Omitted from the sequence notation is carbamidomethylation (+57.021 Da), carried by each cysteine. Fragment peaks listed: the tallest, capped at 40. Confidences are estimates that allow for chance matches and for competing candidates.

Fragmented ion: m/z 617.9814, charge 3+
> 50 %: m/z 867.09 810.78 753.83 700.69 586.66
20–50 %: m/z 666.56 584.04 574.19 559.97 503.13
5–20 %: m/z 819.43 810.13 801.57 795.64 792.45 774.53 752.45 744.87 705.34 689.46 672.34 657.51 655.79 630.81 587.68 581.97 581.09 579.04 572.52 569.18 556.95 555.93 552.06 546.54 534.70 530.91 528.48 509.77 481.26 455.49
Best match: DKATNKDSSITVAGSSGLT
Probability: 90%
Precursor error: +0.1 ppm | Species: Schizosaccharomyces pombe | Neutral mass: 1850.922 Da | Residues the ladder does not order: D1-I10, T11-V12, G14-G17
Assigned peaks:
792.45: y9
530.91: b10²⁺
630.81: b12²⁺
666.56: b13²⁺
810.78: b17²⁺
867.09: b18²⁺

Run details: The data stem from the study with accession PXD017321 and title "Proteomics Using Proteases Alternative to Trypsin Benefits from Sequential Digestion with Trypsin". The analysed material came from Schizosaccharomyces pombe OY26. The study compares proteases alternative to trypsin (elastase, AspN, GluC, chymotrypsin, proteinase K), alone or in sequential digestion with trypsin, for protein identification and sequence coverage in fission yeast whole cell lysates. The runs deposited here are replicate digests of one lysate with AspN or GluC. Sample details: strain: oy26; material: whole cell lysate; extract: in-gel digest with AspN. The proteins had been digested by Asp-N. The spectra come from LTQ Orbitrap Elite, and fragmentation was by CID. The fragment scans are low resolution (about ±0.5 m/z).